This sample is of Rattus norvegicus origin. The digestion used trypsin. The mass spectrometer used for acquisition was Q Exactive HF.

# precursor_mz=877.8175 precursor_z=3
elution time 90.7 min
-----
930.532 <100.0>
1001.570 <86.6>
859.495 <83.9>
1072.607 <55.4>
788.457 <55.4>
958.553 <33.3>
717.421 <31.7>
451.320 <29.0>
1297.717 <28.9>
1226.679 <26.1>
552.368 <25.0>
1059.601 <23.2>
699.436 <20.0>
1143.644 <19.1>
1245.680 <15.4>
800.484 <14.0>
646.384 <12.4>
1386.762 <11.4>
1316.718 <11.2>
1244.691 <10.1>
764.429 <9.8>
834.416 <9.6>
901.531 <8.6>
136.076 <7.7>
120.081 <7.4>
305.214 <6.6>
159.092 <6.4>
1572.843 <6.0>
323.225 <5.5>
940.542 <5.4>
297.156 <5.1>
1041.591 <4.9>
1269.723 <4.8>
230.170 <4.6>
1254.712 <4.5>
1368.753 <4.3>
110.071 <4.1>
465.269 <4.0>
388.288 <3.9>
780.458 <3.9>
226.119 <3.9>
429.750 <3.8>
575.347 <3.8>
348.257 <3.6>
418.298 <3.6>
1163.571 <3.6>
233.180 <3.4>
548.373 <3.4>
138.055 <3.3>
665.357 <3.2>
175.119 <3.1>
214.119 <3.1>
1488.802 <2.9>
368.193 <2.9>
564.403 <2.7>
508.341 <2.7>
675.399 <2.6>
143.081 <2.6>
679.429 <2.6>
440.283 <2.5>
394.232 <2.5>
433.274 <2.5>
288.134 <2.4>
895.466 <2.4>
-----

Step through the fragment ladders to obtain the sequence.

Given a precursor m/z of 877.8175 and a charge of 3+, the neutral mass equals 2630.431 Da.

y ions, from the C-terminus, starting at water plus a proton (19.018):
y1 451.320: +432.302 = K(+304.21)
y2 552.368: +101.048 = T
y3 699.436: +147.068 = F
y4 800.484: +101.048 = T
y5 901.531: +101.047 = T
y6 958.553: +57.022 = G
y7 1059.601: +101.048 = T
y8 1245.680: +186.079 = W
y9 1316.718: +71.038 = A
y11 1488.802: +172.084 = a gap that could be A + T
Remainder from the last y ion to MH+: 1142.64 = a stretch of undetermined residues

b ions in order from the N-terminus, measured from a proton (1.007):
b1 433.274: +432.267 = Q with the terminal +304.21
b3 575.347: +142.073 = a mass that would fit A + A
b4 646.384: +71.037 = A
b5 717.421: +71.037 = A
b6 788.457: +71.036 = A
b7 859.495: +71.038 = A
b8 930.532: +71.037 = A
b9 1001.570: +71.038 = A
b10 1072.607: +71.037 = A
b11 1143.644: +71.037 = A
b12 1244.691: +101.047 = T
b14 1386.762: +142.071 = a mass that would fit A + A
b15 1572.843: +186.081 = W

Joining the ladders at b 1244.691 and y 1316.718: 71.04 = A

From these steps alone: [TMTpro]-Q{142.073}AAAAAAAATAAWTGTTFTK[TMTpro].

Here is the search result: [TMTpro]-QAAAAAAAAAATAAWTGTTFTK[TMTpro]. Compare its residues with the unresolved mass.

142.073 Da is AA, whose residues add up to 142.074.
Total: 2630.431 Da calculated, 2630.431 Da from the precursor.

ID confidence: 99%
Peak identities: [(451.320, "y1"), (552.368, "y2"), (699.436, "y3"), (800.484, "y4"), (901.531, "y5"), (958.553, "y6"), (1059.601, "y7"), (1245.680, "y8"), (1316.718, "y9"), (1488.802, "y11"), (433.274, "b1"), (575.347, "b3"), (646.384, "b4"), (717.421, "b5"), (788.457, "b6"), (859.495, "b7"), (930.532, "b8"), (1001.570, "b9"), (1072.607, "b10"), (1143.644, "b11"), (1244.691, "b12"), (1386.762, "b14"), (1572.843, "b15"), (940.542, "y6-H2O"), (1041.591, "y7-H2O"), (1226.679, "b12-H2O"), (1297.717, "b13-H2O"), (1368.753, "b14-H2O"), (143.081, "internal AA"), (214.119, "internal AAA"), (288.134, "internal WT"), (120.081, "F immonium"), (159.092, "W immonium"), (305.214, "whole tag")]